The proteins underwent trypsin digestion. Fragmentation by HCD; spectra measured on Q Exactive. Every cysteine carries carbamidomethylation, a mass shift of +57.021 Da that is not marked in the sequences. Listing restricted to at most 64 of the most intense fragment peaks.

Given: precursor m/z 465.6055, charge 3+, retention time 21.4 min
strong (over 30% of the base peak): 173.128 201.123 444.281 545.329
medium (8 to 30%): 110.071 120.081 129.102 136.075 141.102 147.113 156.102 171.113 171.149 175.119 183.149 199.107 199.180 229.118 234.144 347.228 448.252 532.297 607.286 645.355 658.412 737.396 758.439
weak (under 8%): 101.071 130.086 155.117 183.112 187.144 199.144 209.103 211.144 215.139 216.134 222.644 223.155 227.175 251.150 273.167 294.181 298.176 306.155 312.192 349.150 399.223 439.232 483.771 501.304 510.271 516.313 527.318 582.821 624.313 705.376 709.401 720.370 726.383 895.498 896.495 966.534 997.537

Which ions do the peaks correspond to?
120.081 (immonium F), 129.102 (y1-H2O+), 130.086 (y1-NH3+), 136.075 (immonium Y), 147.113 (y1+), 216.134 (y2-H2O+), 222.644 (y4++), 234.144 (y2+), 273.167 (y5++), 294.181 (int ITP-H2O), 298.176 (int PLS), 312.192 (int ITP), 347.228 (y3+), 349.150 (int YAN), 399.223 (int TPLS), 439.232 (b3+), 444.281 (y4+), 510.271 (b4+), 527.318 (y5-H2O+), 545.329 (y5+), 607.286 (b5-NH3+), 624.313 (b5+), 658.412 (y6+), 709.401 (a6+), 720.370 (b6-NH3+), 737.396 (b6+)

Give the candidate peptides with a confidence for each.
KFYANLITPLSK 99%
Looks chimeric with: DITPAHIEEIVR [z=3] - 175.119 (y1+), 229.118 (b2+), 516.313 (y4+), 645.355 (y5+), 758.439 (y6+), 895.498 (y7+), 966.534 (y8+)